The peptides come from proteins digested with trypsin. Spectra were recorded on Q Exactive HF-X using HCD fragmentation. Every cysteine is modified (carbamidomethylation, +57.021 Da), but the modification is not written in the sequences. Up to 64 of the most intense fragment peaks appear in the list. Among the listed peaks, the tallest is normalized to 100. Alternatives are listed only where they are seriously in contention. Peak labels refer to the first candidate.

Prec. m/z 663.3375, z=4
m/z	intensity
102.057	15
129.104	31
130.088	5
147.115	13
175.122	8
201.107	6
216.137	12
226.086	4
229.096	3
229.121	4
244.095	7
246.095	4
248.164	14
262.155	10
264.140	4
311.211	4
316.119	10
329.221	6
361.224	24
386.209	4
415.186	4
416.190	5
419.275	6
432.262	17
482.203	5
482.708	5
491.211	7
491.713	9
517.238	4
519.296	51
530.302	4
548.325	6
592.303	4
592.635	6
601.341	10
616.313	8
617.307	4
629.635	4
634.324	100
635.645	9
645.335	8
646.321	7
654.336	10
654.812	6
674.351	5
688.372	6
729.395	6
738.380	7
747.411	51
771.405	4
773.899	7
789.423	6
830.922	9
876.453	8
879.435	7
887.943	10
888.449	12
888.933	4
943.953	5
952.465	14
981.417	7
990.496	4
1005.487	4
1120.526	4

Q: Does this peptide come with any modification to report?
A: None.

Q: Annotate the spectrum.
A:
  634.324 y6
  519.296 y5
  747.411 y7
  361.224 y3
  432.262 y4
  102.057 imm. E
  952.465 b18^2
  888.449 b17^2 iso1
  216.137 b2
  887.943 b17^2
  601.341 b6
  262.155 y2
  830.922 b16^2
  876.453 y8
  616.313 y6-H2O
  175.122 y1
  244.095 internal NE
  773.899 b15^2
  738.380 b14^2
  879.435 b17-NH3^2
  729.395 y7-H2O
  592.635 b17^3 iso1
  789.423 b8
  688.372 b7
  329.221 b3
  943.953 b18-NH3^2
  674.351 b13^2
  1120.526 b11
  386.209 b8-H2O^2
  229.121 internal LD
  990.496 y9
  530.302 b5
  592.303 b17^3
  226.086 internal NE-H2O
  771.405 b8-H2O
  311.211 b3-H2O
  229.096 internal NN

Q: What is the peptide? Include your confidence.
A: {"SKLSNASTTDDKVQANNELDSAVSR": "99%"}

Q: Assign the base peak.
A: The identity of the m/z 634.324 peak is y6: the last 6 residues (DSAVSR), charge 1+.

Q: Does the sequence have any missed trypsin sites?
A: 2, namely after K2 and K12.

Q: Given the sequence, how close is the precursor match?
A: Expected m/z 663.3283; deviation +13.8 ppm.